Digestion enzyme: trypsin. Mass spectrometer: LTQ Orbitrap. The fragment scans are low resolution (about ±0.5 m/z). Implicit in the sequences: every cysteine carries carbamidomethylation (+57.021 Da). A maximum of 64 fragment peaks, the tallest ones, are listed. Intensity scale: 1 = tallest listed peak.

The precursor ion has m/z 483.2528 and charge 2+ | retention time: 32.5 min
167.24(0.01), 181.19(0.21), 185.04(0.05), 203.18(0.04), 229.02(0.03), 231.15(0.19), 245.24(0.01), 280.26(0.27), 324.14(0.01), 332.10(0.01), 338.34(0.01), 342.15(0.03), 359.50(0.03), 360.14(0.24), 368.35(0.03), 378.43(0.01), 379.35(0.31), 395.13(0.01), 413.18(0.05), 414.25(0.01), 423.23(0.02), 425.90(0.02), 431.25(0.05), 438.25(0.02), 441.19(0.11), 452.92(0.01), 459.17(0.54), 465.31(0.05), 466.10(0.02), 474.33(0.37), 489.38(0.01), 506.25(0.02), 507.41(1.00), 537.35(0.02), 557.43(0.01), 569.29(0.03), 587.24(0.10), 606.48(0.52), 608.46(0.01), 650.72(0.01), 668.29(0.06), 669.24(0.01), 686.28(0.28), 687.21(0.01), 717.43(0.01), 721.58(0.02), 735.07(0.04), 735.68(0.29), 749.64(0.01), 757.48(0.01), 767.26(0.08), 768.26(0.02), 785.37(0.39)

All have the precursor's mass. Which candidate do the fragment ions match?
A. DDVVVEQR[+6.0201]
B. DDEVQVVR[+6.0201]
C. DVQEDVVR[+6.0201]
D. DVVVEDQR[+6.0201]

B (DDEVQVVR[+6.0201]). Matches (b and y ions) = 8 for A, 14 for B, 7 for C and 4 for D.

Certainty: 99%
Fragment matches: {"y1": 181.19, "a2": 203.18, "b2": 231.15, "y2": 280.26, "b3-H2O": 342.15, "b3": 360.14, "y6++": 368.35, "y3": 379.35, "a4": 431.25, "b4-H2O": 441.19, "b4": 459.17, "parent-H2O++": 474.33, "y4": 507.41, "b5-H2O": 569.29, "b5": 587.24, "y5": 606.48, "b6-H2O": 668.29, "b6": 686.28, "b6 13C": 687.21, "y6": 735.68, "b7-H2O": 767.26, "b7-H2O 13C": 768.26, "b7": 785.37}